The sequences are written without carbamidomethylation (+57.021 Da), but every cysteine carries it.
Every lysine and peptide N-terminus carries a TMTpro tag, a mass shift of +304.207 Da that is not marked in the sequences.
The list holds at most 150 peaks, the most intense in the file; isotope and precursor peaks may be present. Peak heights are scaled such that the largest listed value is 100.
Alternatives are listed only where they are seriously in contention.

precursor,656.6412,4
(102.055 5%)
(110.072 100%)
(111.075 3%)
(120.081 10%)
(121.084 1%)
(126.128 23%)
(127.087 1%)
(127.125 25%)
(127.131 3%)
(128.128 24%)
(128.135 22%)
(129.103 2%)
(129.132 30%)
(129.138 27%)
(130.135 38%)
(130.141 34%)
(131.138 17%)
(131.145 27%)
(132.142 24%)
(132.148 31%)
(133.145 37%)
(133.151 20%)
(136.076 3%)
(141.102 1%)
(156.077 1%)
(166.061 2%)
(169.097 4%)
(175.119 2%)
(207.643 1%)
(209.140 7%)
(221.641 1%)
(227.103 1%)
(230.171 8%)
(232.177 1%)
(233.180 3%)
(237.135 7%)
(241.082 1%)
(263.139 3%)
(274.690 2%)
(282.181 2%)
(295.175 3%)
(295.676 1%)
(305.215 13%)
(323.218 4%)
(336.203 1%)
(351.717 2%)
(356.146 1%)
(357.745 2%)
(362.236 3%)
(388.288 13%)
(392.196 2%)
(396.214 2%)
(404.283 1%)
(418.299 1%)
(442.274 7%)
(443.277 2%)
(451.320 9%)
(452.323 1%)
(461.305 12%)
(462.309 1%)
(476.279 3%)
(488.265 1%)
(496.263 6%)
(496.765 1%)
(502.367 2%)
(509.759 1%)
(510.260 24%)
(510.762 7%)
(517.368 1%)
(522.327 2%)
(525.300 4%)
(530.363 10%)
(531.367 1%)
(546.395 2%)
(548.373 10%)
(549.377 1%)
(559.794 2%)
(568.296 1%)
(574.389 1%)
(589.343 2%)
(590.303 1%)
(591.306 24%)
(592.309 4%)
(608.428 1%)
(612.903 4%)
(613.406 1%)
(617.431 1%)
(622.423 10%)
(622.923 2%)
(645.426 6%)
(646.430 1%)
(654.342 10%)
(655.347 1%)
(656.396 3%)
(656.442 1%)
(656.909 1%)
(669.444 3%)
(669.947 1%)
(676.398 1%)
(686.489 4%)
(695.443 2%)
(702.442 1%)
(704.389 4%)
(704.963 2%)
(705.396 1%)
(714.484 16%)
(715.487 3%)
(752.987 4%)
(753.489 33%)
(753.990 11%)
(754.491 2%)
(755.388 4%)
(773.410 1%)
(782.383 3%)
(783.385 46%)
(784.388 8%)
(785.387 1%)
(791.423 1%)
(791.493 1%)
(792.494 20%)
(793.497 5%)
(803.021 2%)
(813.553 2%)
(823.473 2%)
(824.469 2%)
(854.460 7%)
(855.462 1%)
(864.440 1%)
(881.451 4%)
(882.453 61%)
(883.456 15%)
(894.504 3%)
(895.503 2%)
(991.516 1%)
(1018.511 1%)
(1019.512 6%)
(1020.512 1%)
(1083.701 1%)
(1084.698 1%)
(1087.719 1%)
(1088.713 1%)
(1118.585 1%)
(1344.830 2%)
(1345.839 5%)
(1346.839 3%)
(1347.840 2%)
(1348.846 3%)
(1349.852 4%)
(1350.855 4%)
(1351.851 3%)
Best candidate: GYEEVHVPALKPKPF 0.99
Intensity explained: 78%; Bonds covered: 13 of 14; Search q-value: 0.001; Protein: U5 small nuclear ribonucleoprotein 200 kDa helicase (SNRNP200, O75643); Organism: Homo sapiens; Residues the ladder does not order: P14-F15
Identified fragments:
102.055  imm(E)
110.072  imm(H)
111.075  imm(H) M+1
120.081  imm(F)
121.084  imm(F) M+1
126.128  reporter
127.125  reporter
127.131  reporter
128.128  reporter
128.135  reporter
129.132  reporter
129.138  reporter
130.135  reporter
130.141  reporter
131.138  reporter
131.145  reporter
132.142  reporter
132.148  reporter
133.145  reporter
133.151  reporter
136.076  imm(Y)
141.102  int PA-CO
169.097  int PA
209.140  int VH-CO
237.135  int VH
263.139  y2
282.181  int PAL
305.215  cleaved tag
336.203  int VHV
362.236  b1
502.367  int KP-CO
510.260  b6^2
510.762  b6^2 M+1
525.300  b2
530.363  int KP
531.367  int KP M+1
546.395  int LK
559.794  b7^2
612.903  y5^2
613.406  y5^2 M+1
617.431  int ALK
654.342  b3
655.347  b3 M+1
669.444  y6^2
669.947  y6^2 M+1
695.443  y3
704.963  y7^2
714.484  int PALK
715.487  int PALK M+1
753.489  y8^2
753.990  y8^2 M+1
754.491  y8^2 M+2
755.388  a4
783.385  b4
784.388  b4 M+1
785.387  b4 M+2
792.494  y4
793.497  y4 M+1
803.021  y9^2
854.460  a5
855.462  a5 M+1
864.440  b5-H2O
882.453  b5
883.456  b5 M+1
991.516  a6
1019.512  b6
1020.512  b6 M+1
1118.585  b7

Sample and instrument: Conditions of this sample: organism: Homo sapiens; influenza A virus; strain: A549; material: cells; fraction: F13. Enzyme: trypsin. Fragmentation type: HCD.